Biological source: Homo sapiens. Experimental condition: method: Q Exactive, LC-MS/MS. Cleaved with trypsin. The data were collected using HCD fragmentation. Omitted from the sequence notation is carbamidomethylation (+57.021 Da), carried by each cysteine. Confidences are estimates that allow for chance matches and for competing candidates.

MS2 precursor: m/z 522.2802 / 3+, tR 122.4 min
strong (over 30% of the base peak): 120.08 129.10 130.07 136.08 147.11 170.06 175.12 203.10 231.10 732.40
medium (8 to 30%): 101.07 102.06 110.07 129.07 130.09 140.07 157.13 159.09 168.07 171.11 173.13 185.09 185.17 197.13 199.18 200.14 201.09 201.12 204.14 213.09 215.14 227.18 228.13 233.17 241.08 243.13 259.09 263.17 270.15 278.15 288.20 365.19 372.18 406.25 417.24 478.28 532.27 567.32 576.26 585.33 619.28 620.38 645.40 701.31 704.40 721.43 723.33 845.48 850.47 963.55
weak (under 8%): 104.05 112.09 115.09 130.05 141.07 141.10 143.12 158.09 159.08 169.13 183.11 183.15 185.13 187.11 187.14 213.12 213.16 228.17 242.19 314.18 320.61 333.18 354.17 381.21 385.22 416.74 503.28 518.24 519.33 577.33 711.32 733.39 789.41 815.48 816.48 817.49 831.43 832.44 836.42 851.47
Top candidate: TEEELLETTLKMK (99%)
Mods: none
Molecular formula: C67H117N15O25S
Error: +7.8 ppm
Intensity explained: 25%
Residues whose order the peaks leave open: T1-E2, E3-L5
Annotated peaks:
102.06: immonium E
104.05: immonium M
129.10: y1-H2O
130.09: y1-NH3
147.11: y1
203.10: a2
213.09: b2-H2O
231.10: b2
278.15: y2
406.25: y3
416.74: y7-H2O++
519.33: y4
620.38: y5
704.40: y6-NH3
721.43: y6
850.47: y7
963.55: y8